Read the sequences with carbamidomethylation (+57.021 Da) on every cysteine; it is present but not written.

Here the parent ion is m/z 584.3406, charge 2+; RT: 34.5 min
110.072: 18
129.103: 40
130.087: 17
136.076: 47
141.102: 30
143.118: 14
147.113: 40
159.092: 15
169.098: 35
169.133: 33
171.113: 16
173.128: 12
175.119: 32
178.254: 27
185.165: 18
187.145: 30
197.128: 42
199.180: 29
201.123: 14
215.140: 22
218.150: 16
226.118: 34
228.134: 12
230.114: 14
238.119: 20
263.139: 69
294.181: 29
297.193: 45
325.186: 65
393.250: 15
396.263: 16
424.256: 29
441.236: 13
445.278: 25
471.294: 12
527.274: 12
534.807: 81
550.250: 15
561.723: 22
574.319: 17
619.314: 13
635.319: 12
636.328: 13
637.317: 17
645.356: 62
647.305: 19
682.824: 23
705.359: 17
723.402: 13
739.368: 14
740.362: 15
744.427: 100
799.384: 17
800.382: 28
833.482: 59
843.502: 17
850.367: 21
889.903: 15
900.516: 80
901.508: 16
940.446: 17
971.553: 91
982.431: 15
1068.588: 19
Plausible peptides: {"VPAGVVAEVQAK": "99%"}
Modified residues: none
Monoisotopic mass: 1166.6659 Da
Precursor mass error: +0.6 ppm
Explained intensity: 54%
Cleavages seen: 10 of 11
Measured neutral mass: 1166.667 Da
Fragment annotation: y1 147.113, y2 218.150, y4 445.278, y5 574.319, y6 645.356, y7 744.427, y8 843.502, y9 900.516, y10 971.553, y11^2 534.807, b2 197.128, b4 325.186, b5 424.256, b8 723.402, y1-H2O 129.103, y1-NH3 130.087, y2-NH3 201.123, a2 169.133, a4 297.193, a5 396.263, internal-PA-CO 141.102, internal-VA-CO 143.118, internal-PA 169.098, internal-VA 171.113, internal-PAG 226.118, internal-VQ 228.134

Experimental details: Species of origin: Moorella thermoacetica ATCC 39073. Sample details: strain: ATCC 39073. Proteins were cut into peptides with trypsin. Instrument used: Orbitrap Fusion Lumos. Fragmentation used: HCD.